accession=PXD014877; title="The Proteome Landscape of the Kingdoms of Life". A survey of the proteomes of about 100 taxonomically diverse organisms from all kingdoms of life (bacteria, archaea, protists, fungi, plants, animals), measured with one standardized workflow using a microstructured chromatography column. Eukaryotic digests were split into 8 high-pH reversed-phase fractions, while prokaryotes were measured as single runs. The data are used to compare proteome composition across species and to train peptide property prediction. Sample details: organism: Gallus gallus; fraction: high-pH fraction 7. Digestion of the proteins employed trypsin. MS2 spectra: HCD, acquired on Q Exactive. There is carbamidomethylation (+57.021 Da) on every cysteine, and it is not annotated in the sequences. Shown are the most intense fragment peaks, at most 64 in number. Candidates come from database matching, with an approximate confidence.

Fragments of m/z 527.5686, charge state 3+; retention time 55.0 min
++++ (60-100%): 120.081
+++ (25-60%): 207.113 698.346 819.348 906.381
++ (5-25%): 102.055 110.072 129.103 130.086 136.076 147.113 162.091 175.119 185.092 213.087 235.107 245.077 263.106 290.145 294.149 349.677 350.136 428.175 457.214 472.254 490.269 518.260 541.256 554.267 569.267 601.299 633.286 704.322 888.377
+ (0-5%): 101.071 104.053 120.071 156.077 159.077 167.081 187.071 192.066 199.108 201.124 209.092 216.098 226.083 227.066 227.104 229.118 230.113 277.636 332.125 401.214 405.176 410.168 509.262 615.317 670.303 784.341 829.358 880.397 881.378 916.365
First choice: DPSQIENNEPYM(ox)K 0.99
Modified residues: oxidation on M12; Formula: C66H101N17O26S; Precursor error: +1.0 ppm; Bond coverage: 9 of 12; Taxon: Gallus gallus; Stretches of unproven order: D1-P2, S3-Q4, N8-E9
Matched peaks: 554.27 y(4) | 102.06 Imm-E | 147.11 y(1) | 129.10 y(1)-18 | 490.27 y(4)-64 | 294.15 y(2) | 136.08 Imm-Y | 541.26 b(5) | 428.18 b(4) | 185.09 a(2) | 130.09 y(1)-17 | 213.09 b(2) | 457.21 y(3) | 410.17 b(4)-18 | 277.64 y(4)^2 | 670.30 b(6) | 784.34 b(7) | 104.05 Imm-M | 101.07 Imm-Q | 880.40 b(8)-18 | 881.38 b(8)-17